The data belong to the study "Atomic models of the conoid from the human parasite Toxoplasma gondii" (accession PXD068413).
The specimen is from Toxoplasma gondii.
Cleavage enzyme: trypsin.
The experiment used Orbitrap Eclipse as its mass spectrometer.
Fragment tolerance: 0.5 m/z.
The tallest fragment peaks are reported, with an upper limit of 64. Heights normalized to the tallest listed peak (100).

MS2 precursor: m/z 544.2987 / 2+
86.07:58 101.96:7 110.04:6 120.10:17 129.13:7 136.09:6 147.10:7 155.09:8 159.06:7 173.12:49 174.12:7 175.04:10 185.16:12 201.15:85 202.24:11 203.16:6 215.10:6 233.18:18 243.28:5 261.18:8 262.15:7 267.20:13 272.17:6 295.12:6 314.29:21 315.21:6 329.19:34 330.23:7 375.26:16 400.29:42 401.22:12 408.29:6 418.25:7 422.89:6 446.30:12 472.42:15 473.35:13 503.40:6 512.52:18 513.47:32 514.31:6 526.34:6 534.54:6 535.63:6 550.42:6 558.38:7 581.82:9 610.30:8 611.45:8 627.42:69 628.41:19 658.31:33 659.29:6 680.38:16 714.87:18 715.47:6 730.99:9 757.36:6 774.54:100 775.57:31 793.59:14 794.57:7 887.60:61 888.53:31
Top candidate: AELFNLAGPR, almost certain
Mods: none | Calculated mass: 1086.5822 Da | Error: +0.6 ppm | Matched intensity: 63% | Backbone bonds with an ion: 8 of 9 | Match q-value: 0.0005 | Protein: Myosin J (TGME49_257470, A0A125YHI7) | Protein positions: 1463-1472 | Organism: Toxoplasma gondii | Order not fixed by the main ion series: A1-E2
Explained peaks: y1 175.04, y2 272.17, y3 329.19, y4 400.29, y5 513.47, y6 627.42, y7 774.54, y8 887.60, b2 201.15, y6-NH3 610.30, b5-NH3 558.38, a2 173.12, b3 or y6²⁺ 314.29, imm(L/I) 86.07, imm(F) 120.10, y4 13C 401.22, y5 13C 514.31, y6 13C 628.41, y7 13C 775.57, y8 13C 888.53